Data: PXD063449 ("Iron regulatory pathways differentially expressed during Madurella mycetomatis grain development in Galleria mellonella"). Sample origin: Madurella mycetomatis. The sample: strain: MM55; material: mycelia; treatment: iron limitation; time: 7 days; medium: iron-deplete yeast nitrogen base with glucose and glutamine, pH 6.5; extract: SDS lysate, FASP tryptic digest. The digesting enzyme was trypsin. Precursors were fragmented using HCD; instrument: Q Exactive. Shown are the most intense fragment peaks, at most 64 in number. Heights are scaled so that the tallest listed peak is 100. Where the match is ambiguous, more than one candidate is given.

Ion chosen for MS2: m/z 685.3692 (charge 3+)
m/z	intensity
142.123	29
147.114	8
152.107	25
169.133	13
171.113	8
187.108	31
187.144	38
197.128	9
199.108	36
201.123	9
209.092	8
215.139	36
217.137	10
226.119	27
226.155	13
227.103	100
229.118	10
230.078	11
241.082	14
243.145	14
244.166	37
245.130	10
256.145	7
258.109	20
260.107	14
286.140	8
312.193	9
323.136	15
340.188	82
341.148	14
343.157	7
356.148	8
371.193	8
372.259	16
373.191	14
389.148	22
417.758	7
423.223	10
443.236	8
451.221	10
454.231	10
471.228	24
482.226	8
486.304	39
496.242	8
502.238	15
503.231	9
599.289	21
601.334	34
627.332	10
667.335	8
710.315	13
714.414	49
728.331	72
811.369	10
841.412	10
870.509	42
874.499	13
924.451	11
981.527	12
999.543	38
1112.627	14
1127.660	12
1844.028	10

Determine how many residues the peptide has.
Peptide length = 18 residues.

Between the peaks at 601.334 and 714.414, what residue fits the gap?
The difference is 113.080, which corresponds to leucine or isoleucine (L/I), residue mass 113.084.

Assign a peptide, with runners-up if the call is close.
LTPEIMQEIEGVLDNKPK - 0.99

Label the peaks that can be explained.
147.114 y1; 187.144 a2; 197.128 b2-H2O; 215.139 b2; 226.155 y2-H2O; 244.166 y2; 286.140 EGV internal; 312.193 b3; 340.188 PEI internal; 371.193 QEI internal; 372.259 y3; 373.191 IMQ internal; 389.148 MQE internal; 423.223 b4-H2O; 471.228 PEIM internal; 486.304 y4; 502.238 EIMQ internal; 599.289 PEIMQ internal; 601.334 y5; 714.414 y6; 728.331 PEIMQE internal; 870.509 y8; 924.451 b8-H2O; 981.527 y9-H2O; 999.543 y9; 1112.627 y10

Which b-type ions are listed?
b2 and b3.

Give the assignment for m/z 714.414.
The annotation at m/z 714.414 is y6, which stands for the last 6 residues (LDNKPK), charge 1+.

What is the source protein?
Voltage-gated potassium channel subunit beta (MMYC01_203403, A0A175WAC4), residues 327 to 344.

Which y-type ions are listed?
y1, y2, y3, y4, y5, y6, y8, y9 and y10.